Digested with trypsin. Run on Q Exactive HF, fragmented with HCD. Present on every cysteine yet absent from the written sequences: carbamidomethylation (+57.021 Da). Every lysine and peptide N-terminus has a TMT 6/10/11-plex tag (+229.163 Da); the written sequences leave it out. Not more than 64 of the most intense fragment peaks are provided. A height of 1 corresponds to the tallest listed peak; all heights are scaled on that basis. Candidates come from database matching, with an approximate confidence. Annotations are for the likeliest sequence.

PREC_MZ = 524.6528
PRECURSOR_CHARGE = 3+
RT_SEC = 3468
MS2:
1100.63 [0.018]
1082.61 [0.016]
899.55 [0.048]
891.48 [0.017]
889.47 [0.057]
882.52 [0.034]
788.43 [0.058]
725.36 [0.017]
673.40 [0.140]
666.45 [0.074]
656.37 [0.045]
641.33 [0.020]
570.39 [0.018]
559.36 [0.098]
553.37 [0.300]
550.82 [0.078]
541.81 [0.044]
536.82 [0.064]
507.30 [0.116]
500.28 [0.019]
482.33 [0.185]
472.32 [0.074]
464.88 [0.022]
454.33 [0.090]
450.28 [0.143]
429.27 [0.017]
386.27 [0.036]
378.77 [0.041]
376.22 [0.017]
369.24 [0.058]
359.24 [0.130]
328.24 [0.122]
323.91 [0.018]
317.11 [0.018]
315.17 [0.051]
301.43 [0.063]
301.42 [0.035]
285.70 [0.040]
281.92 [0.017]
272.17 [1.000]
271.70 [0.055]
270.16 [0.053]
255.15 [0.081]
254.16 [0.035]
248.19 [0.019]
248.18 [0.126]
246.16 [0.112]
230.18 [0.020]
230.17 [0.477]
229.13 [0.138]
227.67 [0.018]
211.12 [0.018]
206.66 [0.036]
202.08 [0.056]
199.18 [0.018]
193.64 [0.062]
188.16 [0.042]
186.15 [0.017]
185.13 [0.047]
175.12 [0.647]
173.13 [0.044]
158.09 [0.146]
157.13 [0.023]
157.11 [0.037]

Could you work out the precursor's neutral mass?
Applying (m/z − 1.00728) × 3 yields 1570.937 Da.

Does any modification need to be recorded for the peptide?
Modifications to report: none.

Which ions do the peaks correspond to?
175.12 [y1] | 230.17 [cleaved tag] | 553.37 [b3-NH3] | 482.33 [b2-NH3] | 158.09 [y1-NH3] | 450.28 [b6 2+] | 673.40 [y6] | 229.13 [y2-NH3] | 359.24 [y3] | 507.30 [b7 2+] | 246.16 [y2] | 559.36 [y5] | 550.82 [b8 2+] | 666.45 [b4-NH3] | 472.32 [y4] | 193.64 [b1 2+] | 788.43 [y7] | 889.47 [y8] | 202.08 [internal-NS] | 315.17 [internal-NSL] | 899.55 [b6] | 185.13 [internal-IA] | 656.37 [y6-NH3] | 541.81 [b8-H2O 2+] | 285.70 [b3 2+] | 157.11 [y1-H2O] | 386.27 [b1] | 882.52 [b6-NH3] | 157.13 [internal-IA-CO] | 1100.63 [b8] | 570.39 [b3] | 317.11 [internal-DNS] | 1082.61 [b8-H2O]

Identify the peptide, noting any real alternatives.
RIALTDNSLIAR
Reliability: 99%

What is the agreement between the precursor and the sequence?
The theoretical value, m/z 524.6525, yields a relative error of +0.5 ppm.

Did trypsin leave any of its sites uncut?
1 altogether: after R1.

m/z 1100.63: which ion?
That's b8 at m/z 1100.63, in other words the first 8 residues (RIALTDNS), charge 1+.